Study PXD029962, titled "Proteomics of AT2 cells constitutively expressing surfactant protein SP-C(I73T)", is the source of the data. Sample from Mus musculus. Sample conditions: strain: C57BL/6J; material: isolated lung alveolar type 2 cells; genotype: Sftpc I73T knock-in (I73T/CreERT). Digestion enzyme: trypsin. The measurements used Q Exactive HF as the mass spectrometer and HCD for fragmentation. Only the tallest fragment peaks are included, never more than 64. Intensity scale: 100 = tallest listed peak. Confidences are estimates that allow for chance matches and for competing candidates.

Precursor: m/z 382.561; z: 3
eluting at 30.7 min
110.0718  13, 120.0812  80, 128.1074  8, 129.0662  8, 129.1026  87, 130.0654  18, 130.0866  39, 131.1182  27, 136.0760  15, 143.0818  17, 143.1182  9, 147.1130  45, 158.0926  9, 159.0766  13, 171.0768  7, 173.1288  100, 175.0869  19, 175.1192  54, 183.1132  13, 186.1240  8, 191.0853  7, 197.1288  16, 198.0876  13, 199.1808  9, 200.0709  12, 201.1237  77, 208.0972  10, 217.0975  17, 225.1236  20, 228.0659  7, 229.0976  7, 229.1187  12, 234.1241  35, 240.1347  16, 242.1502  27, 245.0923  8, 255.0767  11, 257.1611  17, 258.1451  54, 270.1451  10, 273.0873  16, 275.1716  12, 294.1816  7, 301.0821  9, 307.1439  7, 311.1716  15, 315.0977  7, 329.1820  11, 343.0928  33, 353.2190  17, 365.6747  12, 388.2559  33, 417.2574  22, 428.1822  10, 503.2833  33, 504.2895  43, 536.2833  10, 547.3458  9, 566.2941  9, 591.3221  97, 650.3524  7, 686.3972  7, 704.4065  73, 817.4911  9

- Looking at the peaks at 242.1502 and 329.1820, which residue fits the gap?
  They sit 87.0318 apart, and that matches serine (S) (residue mass 87.0320).

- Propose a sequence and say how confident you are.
  * IQSILSSGGKR - firm, 99%

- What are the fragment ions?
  {"y1-NH3": 158.0926, "y1": 175.1192, "b2-NH3": 225.1236, "b2": 242.1502, "b3-H2O": 311.1716, "b3": 329.1820, "y4": 417.2574, "y5": 504.2895, "y6": 591.3221, "y7-H2O": 686.3972, "y7": 704.4065, "y8": 817.4911}

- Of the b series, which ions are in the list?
  b2 and b3.

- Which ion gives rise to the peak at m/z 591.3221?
  The ion y6 accounts for m/z 591.3221: the last 6 residues (SSGGKR), charge 1+.